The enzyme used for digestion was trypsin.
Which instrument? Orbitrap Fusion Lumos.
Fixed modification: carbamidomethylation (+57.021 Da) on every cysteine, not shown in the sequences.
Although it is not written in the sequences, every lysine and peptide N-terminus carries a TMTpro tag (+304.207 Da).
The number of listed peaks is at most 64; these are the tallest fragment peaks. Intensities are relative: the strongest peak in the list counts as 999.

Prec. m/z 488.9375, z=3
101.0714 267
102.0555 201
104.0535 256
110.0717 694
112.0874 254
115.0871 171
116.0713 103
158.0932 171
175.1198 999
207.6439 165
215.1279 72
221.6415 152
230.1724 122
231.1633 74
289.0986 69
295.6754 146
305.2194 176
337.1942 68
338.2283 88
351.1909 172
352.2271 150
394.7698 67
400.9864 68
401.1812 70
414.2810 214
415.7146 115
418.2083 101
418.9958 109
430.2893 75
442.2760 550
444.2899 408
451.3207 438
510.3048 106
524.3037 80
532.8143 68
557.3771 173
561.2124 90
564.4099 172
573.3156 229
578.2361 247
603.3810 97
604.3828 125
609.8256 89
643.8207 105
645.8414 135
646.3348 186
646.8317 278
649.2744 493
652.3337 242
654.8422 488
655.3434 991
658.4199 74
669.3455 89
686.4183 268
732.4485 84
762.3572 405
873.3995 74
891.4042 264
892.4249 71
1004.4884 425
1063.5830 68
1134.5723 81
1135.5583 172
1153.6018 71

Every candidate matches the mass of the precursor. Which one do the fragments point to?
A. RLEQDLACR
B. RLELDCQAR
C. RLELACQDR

C, sequence RLELACQDR. Matched fragment ions of the b and y series: 7 for A, 8 for B and 12 for C.

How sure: 0.99
Fragment annotation: y1+ = 175.1198 | y3+ = 418.2083 | y4+ = 578.2361 | y5+ = 649.2744 | y6+ = 762.3572 | y7+ = 891.4042 | y8+ = 1004.4884 | b1++ = 231.1633 | b3++ = 352.2271 | b5++ = 444.2899 | b6++ = 524.3037 | b8++ = 645.8414 | y1-NH3+ = 158.0932 | y3-NH3+ = 401.1812 | y4-NH3+ = 561.2124 | y7-H2O+ = 873.3995 | b2-NH3+ = 557.3771 | b3-NH3+ = 686.4183 | imm. Q = 101.0714 | imm. E = 102.0555 | imm. R-NH3 = 112.0874